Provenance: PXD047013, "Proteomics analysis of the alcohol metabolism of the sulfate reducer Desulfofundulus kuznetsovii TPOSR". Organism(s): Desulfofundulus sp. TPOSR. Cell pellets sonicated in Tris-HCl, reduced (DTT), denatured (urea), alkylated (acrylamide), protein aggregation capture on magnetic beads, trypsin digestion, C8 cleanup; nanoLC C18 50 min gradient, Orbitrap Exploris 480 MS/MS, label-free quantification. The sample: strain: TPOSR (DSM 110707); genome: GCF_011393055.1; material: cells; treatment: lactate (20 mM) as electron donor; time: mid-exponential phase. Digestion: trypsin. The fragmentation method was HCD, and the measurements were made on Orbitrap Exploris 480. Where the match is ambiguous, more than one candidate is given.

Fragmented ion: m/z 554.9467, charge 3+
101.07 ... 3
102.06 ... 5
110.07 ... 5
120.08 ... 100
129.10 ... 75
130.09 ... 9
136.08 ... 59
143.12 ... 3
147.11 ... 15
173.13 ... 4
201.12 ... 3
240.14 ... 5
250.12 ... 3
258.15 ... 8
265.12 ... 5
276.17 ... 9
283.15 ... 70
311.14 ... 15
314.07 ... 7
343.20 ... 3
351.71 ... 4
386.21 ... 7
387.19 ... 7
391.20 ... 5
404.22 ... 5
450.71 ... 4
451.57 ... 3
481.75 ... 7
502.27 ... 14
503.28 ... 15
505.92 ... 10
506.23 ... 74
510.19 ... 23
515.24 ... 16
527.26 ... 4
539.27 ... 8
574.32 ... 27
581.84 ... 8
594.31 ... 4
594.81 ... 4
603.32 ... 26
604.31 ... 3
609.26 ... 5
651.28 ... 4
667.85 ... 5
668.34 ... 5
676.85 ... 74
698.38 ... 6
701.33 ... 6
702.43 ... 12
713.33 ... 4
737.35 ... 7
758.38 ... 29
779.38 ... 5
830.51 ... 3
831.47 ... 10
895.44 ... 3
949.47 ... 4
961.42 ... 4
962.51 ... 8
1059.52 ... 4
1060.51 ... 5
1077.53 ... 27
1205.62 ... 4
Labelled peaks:
y1: 147.11
y3: 404.22
y4: 503.28
y5: 574.32
y6++: 351.71
y7: 831.47
y8: 962.51
y8++: 481.75
y9: 1077.53
y9++: 539.27
y10: 1205.62
y10++: 603.32
y11++: 676.85
y11+++: 451.57
y12++: 758.38
y12+++: 505.92
b2: 311.14
b5: 701.33
b7: 961.42
y1-H2O: 129.10
y1-NH3: 130.09
y2-H2O: 258.15
y3-H2O: 386.21
y3-NH3: 387.19
y6-NH3++: 343.20
y9-H2O: 1059.52
y9-NH3: 1060.51
y10-H2O++: 594.31
y10-NH3++: 594.81
y11-H2O++: 667.85
y11-NH3++: 668.34
a2: 283.15
int. FKD: 391.20
imm Q: 101.07
imm E: 102.06
imm F: 120.08
imm Y: 136.08
Suggested sequence: FYFKDMEKAVQEK
Posterior probability: 99%
Modifications: none
Intensity explained: 73%
Backbone bonds with an ion: 11 of 12
Neutral mass: 1661.818 Da